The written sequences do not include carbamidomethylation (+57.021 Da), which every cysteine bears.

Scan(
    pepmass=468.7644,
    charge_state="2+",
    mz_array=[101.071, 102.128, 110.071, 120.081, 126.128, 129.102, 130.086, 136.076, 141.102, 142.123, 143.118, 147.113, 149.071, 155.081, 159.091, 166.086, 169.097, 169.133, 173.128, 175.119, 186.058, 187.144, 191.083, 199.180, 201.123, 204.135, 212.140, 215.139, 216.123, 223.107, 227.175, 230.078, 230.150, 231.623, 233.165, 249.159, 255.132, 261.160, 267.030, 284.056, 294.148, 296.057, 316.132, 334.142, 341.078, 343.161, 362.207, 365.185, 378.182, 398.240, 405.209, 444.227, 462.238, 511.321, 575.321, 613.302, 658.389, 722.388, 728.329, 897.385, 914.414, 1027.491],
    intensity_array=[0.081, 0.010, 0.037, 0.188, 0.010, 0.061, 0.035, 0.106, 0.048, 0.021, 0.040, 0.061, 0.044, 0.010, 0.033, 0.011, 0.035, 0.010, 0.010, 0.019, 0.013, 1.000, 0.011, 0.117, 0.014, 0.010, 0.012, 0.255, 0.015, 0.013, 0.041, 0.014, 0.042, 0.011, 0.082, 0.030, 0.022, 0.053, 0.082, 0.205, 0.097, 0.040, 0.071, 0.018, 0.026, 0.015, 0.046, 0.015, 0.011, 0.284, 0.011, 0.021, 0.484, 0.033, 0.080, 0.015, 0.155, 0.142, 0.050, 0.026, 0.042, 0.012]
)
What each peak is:
m/z 147.113: y1 +K
m/z 294.148: y2 +M[Oxidation]
m/z 365.185: y3 +A
m/z 462.238: y4 +P
m/z 231.623: y4²⁺
m/z 575.321: y5 +L
m/z 722.388: y6 +F
m/z 215.139: b2 +TL
m/z 362.207: b3 +F
m/z 129.102: y1-H2O
m/z 130.086: y1-NH3
m/z 230.150: y2-CH4SO
m/z 398.240: y4-CH4SO
m/z 444.227: y4-H2O
m/z 223.107: y4-NH3²⁺
m/z 511.321: y5-CH4SO
m/z 658.389: y6-CH4SO
m/z 187.144: a2
m/z 141.102: int PA-CO
m/z 169.097: int PA
m/z 233.165: int LF-CO
m/z 261.160: int LF
m/z 316.132: int PAM[Oxidation]
m/z 120.081: F immonium
Candidate: TLFLPAM[Oxidation]K 99%
Calculated mass: 935.5150 Da
Share of listed intensity explained: 72%
Cleavages seen: 6 of 7
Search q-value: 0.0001
Measured neutral mass: 935.514 Da
Residues whose order the peaks leave open: T1-L2

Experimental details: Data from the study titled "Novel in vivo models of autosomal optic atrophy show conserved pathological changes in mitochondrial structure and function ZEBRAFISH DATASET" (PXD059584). Species sampled: Danio rerio. Sample conditions: material: larval heads. Cleaved with trypsin. The peptides were measured on Q Exactive. These are deconvoluted peaks, so an ion of higher charge, the precursor included, can appear at its 1+ m/z.